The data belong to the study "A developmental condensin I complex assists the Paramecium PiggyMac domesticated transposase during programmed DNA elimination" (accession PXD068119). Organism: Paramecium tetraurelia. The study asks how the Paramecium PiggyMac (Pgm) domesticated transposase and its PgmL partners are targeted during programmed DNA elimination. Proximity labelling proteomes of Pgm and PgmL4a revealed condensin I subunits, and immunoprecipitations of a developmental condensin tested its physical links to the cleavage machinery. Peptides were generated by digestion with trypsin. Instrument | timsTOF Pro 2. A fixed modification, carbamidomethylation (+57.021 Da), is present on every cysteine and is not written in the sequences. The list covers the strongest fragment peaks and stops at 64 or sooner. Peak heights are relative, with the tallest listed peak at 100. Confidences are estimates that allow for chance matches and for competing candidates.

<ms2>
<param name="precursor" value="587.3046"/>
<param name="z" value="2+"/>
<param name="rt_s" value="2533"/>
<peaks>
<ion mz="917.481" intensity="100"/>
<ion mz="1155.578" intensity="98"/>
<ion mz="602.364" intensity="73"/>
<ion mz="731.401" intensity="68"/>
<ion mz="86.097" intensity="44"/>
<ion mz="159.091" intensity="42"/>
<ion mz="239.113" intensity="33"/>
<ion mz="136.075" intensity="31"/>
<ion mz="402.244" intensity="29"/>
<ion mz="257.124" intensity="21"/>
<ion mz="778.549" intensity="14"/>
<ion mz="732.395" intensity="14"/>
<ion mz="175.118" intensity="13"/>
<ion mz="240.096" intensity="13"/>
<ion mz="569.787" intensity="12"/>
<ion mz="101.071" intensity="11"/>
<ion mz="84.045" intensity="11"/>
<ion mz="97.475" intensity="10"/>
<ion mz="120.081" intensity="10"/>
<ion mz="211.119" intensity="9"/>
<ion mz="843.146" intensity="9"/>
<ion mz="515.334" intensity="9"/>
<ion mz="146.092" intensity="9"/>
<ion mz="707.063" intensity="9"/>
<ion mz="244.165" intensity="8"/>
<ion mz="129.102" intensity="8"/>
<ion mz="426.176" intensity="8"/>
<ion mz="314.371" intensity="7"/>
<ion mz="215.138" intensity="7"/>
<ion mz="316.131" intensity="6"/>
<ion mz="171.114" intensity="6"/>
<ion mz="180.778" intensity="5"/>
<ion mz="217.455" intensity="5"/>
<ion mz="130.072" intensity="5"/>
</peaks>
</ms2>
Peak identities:
m/z 175.118: y1 +R
m/z 402.244: y4 +GAV
m/z 515.334: y5 +L
m/z 602.364: y6 +S
m/z 731.401: y7 +E
m/z 917.481: y8 +W
m/z 257.124: b2 +QQ
m/z 239.113: b2-H2O
m/z 240.096: b2-NH3
m/z 426.176: b3-NH3
m/z 101.071: a1
m/z 171.114: internal LG
m/z 316.131: internal WE
m/z 84.045: imm(E-H2O)
m/z 86.097: imm(L/I)
m/z 159.091: imm(W)
Leading candidate: QQWESLGAVR
Confidence: 99%
Mods: none | Formula: C51H80N16O16 | Mass error: +0.7 ppm | Cleavages seen: 6 of 9 | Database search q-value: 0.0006 | Precursor neutral mass: 1172.595 Da